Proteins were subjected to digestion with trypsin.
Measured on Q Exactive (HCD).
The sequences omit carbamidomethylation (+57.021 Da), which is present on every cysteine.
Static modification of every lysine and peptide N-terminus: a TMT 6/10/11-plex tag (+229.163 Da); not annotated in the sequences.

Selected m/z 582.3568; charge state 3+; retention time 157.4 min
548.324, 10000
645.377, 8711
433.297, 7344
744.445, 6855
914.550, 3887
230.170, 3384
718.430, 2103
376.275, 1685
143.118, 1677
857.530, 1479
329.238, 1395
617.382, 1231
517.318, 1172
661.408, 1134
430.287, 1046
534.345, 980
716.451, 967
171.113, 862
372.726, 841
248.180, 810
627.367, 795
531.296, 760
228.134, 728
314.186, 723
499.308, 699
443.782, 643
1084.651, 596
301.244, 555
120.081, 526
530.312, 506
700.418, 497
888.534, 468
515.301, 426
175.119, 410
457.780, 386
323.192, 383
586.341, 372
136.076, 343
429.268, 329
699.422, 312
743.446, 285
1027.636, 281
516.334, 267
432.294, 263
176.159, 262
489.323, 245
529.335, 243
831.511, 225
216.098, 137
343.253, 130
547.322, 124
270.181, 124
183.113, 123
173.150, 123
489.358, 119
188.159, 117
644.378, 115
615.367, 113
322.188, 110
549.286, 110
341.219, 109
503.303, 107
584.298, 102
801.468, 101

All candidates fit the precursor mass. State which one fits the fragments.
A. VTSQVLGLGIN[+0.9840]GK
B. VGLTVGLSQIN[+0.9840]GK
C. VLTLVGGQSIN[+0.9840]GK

A, that is, VTSQVLGLGIN[+0.9840]GK.

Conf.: 0.99
Explained peaks: 376.275 -> y1 | 433.297 -> y2 | 548.324 -> y3 | 661.408 -> y4 | 718.430 -> y5 | 831.511 -> y6 | 888.534 -> y7 | 329.238 -> b1 | 430.287 -> b2 | 517.318 -> b3 | 645.377 -> b4 | 744.445 -> b5 | 857.530 -> b6 | 914.550 -> b7 | 1027.636 -> b8 | 1084.651 -> b9 | 530.312 -> y3-H2O | 531.296 -> y3-NH3 | 644.378 -> y4-NH3 | 499.308 -> b3-H2O | 627.367 -> b4-H2O | 301.244 -> a1 | 489.323 -> a3 | 617.382 -> a4 | 716.451 -> a5 | 143.118 -> internal-LG-CO | 171.113 -> internal-LG | 216.098 -> internal-SQ | 228.134 -> internal-QV | 270.181 -> internal-VLG | 341.219 -> internal-QVL | 230.170 -> cleaved tag